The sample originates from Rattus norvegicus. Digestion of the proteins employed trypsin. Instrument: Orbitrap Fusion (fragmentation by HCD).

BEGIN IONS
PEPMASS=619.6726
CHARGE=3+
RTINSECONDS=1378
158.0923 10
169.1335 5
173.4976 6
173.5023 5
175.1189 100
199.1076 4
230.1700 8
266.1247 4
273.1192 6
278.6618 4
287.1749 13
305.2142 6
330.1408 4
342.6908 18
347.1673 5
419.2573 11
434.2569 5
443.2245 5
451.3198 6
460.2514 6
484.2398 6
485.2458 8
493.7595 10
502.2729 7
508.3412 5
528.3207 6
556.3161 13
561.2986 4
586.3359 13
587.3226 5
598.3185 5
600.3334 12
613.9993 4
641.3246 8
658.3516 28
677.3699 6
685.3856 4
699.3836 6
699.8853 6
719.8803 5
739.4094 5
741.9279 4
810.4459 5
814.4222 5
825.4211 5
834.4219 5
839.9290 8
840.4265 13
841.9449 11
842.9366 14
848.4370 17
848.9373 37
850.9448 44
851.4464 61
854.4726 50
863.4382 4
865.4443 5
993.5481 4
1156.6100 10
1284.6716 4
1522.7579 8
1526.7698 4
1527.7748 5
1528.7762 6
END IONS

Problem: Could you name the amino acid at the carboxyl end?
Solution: Arginine, written R.

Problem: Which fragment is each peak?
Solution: 175.1189: y1; 854.4726: y8; 658.3516: y6; 342.6908: b3^2; 556.3161: b2; 600.3334: b7^2; 419.2573: b1; 841.9449: b12^2; 1156.6100: y10-NH3; 493.7595: b5-NH3^2; 158.0923: y1-NH3; 641.3246: y6-NH3; 502.2729: b5^2; 484.2398: int. PTLGD; 460.2514: y4; 273.1192: y2-NH3; 528.3207: a2; 699.8853: b9^2 iso1; 699.3836: b9^2; 305.2142: tag ion; 443.2245: y4-NH3; 347.1673: y3; 587.3226: y10^2; 719.8803: y12^2; 739.4094: y7-H2O; 266.1247: int. HQ; 330.1408: y3-NH3; 561.2986: y5; 993.5481: y9-NH3; 278.6618: b2^2; 613.9993: precursor-NH3^3; 199.1076: int. PT; 1284.6716: y11-NH3

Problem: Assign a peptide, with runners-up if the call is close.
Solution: (+304.21)-NHQYRPVPTLGDR
Match confidence: 0.99

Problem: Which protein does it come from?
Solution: Glycoprotein m6b (Gpm6b, A0A0G2JZB8), residues 41 to 53.